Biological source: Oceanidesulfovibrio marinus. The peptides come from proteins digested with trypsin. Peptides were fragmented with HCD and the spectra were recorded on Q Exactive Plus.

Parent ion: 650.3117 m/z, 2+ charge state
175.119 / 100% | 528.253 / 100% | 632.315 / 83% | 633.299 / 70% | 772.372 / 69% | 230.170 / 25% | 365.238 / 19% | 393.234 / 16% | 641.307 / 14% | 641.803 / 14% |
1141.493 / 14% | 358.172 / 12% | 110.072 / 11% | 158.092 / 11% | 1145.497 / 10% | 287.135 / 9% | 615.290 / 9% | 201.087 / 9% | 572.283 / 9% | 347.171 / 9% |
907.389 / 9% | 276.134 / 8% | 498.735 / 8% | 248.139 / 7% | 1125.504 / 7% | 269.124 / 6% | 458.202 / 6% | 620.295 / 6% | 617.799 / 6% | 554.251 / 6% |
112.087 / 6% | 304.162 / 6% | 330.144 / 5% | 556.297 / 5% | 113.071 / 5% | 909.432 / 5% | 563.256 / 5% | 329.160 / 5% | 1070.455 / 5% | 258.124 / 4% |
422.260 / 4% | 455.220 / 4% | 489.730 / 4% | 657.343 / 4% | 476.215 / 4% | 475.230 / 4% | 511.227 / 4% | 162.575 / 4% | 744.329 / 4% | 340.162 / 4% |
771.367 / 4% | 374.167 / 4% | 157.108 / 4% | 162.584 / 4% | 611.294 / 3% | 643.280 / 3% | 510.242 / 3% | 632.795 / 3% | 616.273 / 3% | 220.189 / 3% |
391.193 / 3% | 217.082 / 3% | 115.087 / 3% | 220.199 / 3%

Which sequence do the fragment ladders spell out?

The precursor ion (m/z 650.3117, charge 2+) has a neutral mass of 1298.609 Da.

y series, C-terminal residue first, counted from water plus a proton (19.018):
y1 175.119: +156.101 = R
y2 304.162: +129.043 = E
y3 391.193: +87.031 = S
y4 528.253: +137.060 = H
y5 643.280: +115.027 = D
y6 744.329: +101.049 = T
y7 907.389: +163.060 = Y
Between the last y ion and the whole peptide (MH+): 392.23 = Y with the terminal +229.16

b ladder, starting at 1.007 for a proton, read from the N-terminus:
b1 393.234: +392.227 = Y with the terminal +229.16
b2 556.297: +163.063 = Y
b3 657.343: +101.046 = T
b4 772.372: +115.029 = D
b5 909.432: +137.060 = H
b7 1125.504: +216.072 = tentatively D + T, or E + S, order unknown
From the end of the b ladder to the whole peptide (MH+, less water): 156.10 = R

The sequence assigned to this spectrum is [TMT6plex]-YYTDHSER, and its computed mass is 1298.609 Da.

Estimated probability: 99%
Fragment ions: 175.119 (y1), 304.162 (y2), 391.193 (y3), 528.253 (y4), 643.280 (y5), 744.329 (y6), 907.389 (y7), 393.234 (b1), 556.297 (b2), 657.343 (b3), 772.372 (b4), 909.432 (b5), 455.220 (b5++), 498.735 (b6++), 1125.504 (b7), 563.256 (b7++), 157.108 (y1-H2O), 158.092 (y1-NH3), 287.135 (y2-NH3), 374.167 (y3-NH3), 510.242 (y4-H2O), 511.227 (y4-NH3), 489.730 (b6-H2O++), 554.251 (b7-H2O++), 365.238 (a1), 641.307 (precursor-H2O++), 641.803 (precursor-NH3++), 217.082 (TD internal), 110.072 (imm H), 112.087 (imm R-NH3), 230.170 (cleaved tag)